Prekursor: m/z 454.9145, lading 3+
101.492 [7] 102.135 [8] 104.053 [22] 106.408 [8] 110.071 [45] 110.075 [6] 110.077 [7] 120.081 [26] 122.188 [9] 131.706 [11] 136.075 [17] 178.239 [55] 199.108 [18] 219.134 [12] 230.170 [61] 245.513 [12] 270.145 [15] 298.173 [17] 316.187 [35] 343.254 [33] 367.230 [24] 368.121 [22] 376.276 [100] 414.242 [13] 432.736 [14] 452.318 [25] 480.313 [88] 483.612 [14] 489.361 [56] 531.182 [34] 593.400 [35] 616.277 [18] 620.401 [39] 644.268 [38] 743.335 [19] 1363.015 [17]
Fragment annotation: y1 (376.28); cleaved tag (230.17); y2 (489.36); immonium H (110.07); y3 (620.40); b5 (644.27); b4 (531.18); immonium M (104.05); b3 (368.12); b6 (743.34); a5 (616.28); immonium Y (136.08)
Proposed sequence: HDDYLVMLK(tmt) 99%
Modified residues: a TMT 6/10/11-plex tag on K9; Formula: C59[13C]4H100N13[15N]O17S; Theoretical neutral mass: 1361.7216 Da; Intensity explained: 48%; Backbone bonds with an ion: 6 of 8; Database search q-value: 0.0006; Source protein: RNA transcription, translation and transport factor protein (RTRAF, A0ABI7WF55); Protein positions: 146-154; Measured neutral mass: 1361.722 Da

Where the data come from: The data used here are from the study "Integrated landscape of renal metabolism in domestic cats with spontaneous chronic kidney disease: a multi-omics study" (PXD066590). The biological material was derived from Felis catus. Experimental condition: material: kidney medulla. Proteins were subjected to digestion with trypsin. Acquisition instrument: Orbitrap Fusion Lumos.